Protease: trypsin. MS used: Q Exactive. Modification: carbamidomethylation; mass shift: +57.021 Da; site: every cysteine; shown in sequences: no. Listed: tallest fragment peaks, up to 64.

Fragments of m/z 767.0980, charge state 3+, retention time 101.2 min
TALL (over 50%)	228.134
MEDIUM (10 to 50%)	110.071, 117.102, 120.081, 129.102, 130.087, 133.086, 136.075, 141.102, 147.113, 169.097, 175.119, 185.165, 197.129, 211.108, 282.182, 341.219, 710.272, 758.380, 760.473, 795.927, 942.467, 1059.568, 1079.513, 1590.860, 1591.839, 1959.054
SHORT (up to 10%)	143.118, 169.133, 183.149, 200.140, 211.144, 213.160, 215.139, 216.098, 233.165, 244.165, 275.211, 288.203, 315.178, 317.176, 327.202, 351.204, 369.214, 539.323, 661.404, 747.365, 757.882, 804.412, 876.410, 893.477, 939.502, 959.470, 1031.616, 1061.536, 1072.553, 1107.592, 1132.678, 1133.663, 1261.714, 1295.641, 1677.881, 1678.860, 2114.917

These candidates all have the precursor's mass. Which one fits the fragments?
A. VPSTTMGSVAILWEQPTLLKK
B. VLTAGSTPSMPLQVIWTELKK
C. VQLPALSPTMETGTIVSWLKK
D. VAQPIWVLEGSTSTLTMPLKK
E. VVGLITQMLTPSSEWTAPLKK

Chosen: C (VQLPALSPTMETGTIVSWLKK). Counting the matched b and y ions gives 3 for A, 3 for B, 13 for C, 2 for D and 3 for E.

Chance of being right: 0.99
Fragment annotation: 129.102 = y1-H2O | 130.087 = y1-NH3 | 147.113 = y1 | 200.140 = a2 | 211.108 = b2-NH3 | 228.134 = b2 | 275.211 = y2 | 282.182 = internal LPA | 341.219 = b3 | 369.214 = internal PALS | 661.404 = y5 | 760.473 = y6 | 795.927 = y14^2+ | 1031.616 = y9 | 1132.678 = y10 | 1261.714 = y11 | 1590.860 = y14 | 1677.881 = y15 | 1959.054 = y18